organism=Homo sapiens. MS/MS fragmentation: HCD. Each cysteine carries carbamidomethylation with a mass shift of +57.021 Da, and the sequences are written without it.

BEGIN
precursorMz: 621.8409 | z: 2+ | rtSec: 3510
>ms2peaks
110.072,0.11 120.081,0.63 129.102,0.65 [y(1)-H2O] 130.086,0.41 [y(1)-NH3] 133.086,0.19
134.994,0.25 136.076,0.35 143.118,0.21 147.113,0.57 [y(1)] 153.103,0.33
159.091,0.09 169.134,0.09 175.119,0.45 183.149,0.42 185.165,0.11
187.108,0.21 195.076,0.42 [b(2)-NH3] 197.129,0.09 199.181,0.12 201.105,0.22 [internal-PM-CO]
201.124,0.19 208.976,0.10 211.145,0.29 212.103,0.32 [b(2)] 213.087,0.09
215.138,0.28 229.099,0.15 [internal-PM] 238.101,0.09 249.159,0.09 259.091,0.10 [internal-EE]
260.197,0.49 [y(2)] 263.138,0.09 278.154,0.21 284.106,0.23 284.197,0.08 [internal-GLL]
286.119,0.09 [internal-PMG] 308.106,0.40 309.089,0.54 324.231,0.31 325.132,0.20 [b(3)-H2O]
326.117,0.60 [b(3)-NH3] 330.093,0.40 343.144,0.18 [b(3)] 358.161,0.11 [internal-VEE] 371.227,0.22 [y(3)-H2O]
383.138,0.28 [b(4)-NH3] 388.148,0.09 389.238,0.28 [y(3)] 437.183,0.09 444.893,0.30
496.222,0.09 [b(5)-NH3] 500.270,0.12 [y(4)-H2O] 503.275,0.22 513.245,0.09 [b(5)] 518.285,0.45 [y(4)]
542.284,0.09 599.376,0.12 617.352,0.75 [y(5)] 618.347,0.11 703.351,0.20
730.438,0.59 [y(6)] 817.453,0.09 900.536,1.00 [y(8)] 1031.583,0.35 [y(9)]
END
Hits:
1) NPMGLLVEELK | very high
PTMs: none
Monoisotopic mass: 1241.6690 Da
Precursor error: -1.4 ppm
Share of listed intensity explained: 52%
Cleavages seen: 8 of 10
Stretches of unproven order: N1-P2, G4-L5